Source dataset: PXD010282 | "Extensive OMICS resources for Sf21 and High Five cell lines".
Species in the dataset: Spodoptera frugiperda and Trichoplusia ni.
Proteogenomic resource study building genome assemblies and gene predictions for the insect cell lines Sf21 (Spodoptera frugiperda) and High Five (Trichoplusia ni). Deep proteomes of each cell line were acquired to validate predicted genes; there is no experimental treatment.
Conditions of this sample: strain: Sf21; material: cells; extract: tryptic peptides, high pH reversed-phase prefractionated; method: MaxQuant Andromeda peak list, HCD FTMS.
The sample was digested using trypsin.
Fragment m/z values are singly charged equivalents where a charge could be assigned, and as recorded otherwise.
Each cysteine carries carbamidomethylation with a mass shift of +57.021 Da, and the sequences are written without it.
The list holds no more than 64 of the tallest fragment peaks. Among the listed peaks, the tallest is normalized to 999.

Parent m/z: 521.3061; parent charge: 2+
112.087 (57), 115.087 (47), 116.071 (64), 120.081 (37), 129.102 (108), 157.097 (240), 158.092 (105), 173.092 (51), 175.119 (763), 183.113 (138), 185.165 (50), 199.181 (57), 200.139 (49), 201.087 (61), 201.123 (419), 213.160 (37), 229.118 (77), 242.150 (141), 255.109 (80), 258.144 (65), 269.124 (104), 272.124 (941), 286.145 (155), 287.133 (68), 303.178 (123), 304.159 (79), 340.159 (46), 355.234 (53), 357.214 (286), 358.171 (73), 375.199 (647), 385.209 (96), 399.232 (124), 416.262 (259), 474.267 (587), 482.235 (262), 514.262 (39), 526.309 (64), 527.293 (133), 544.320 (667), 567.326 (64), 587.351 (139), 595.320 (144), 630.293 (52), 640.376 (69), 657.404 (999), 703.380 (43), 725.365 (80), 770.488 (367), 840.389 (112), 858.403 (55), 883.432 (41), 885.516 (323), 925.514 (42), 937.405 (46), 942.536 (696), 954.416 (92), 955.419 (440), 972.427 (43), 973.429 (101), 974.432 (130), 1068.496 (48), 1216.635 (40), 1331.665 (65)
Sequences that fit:
1. VGDIIQLQR (99%)
Elemental formula: C45H80N14O14; Theoretical neutral mass: 1040.5978 Da; Precursor error: -0.2 ppm; Matched intensity: 61%; Bond coverage: 8 of 8; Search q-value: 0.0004; Observed mass: 1040.598 Da; Order not shown by the fragments: none
Explained peaks: 112.087 [immonium R-NH3], 129.102 [a(2)], 157.097 [b(2)], 158.092 [y(1)-NH3], 175.119 [y(1)], 201.123 [int. DI-CO], 229.118 [int. DI], 242.150 [int. IQ], 272.124 [b(3)], 303.178 [y(2)], 355.234 [int. IIQ], 357.214 [a(4)], 385.209 [b(4)], 399.232 [y(3)-NH3], 416.262 [y(3)], 526.309 [y(4)-H2O], 527.293 [y(4)-NH3], 544.320 [y(4)], 640.376 [y(5)-NH3], 657.404 [y(5)], 770.488 [y(6)], 885.516 [y(7)], 925.514 [y(8)-NH3], 942.536 [y(8)]